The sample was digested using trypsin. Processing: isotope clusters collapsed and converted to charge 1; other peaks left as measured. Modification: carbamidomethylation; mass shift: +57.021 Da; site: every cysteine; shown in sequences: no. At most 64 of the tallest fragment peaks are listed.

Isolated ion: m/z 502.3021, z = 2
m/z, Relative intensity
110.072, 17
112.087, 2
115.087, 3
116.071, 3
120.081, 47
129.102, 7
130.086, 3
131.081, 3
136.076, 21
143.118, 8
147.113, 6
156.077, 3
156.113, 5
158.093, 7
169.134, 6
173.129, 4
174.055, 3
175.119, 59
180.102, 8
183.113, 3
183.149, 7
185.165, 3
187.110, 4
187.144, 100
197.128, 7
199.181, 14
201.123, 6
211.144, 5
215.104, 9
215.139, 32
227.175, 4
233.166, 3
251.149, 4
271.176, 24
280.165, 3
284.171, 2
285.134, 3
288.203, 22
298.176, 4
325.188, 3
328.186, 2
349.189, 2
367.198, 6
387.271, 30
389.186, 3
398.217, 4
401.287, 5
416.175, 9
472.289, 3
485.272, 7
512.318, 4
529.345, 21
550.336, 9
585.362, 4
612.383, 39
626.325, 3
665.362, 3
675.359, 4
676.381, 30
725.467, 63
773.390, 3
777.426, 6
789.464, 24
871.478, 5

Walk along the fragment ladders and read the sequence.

The precursor at m/z 502.3021 with charge 2+ has a neutral mass of 1002.590 Da.

The y series goes from the C-terminus, and its starting value is water plus a proton (19.018):
y1 175.119: +156.101 = R
y2 288.203: +113.084 = L/I
y3 401.287: +113.084 = L/I
y4 529.345: +128.058 = Q
y5 676.381: +147.036 = M(+15.99)
y6 789.464: +113.083 = L/I
Difference between MH+ and the last y ion: 214.13 = a gap consistent with L/I + T

Putting the steps together: (214.13 Da)LM[Oxidation]QLLR. This is not a full sequence. L stands for leucine or isoleucine, which have the same mass.

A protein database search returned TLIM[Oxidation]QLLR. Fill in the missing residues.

- TL: calculated 214.132, observed 214.13
Whole peptide: calculated 1002.590 Da, measured 1002.590.

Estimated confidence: firm
Fragment ions: 112.087 = imm R-NH3 | 158.093 = y1-NH3 | 175.119 = y1 | 187.144 = a2 | 197.128 = b2-H2O | 199.181 = LI-CO internal | 215.139 = b2 | 227.175 = LI internal | 271.176 = y2-NH3 | 288.203 = y2 | 389.186 = IM[Oxidation]Q internal | 401.287 = y3 | 512.318 = y4-NH3 | 529.345 = y4 | 612.383 = y5-CH4SO | 676.381 = y5 | 725.467 = y6-CH4SO | 789.464 = y6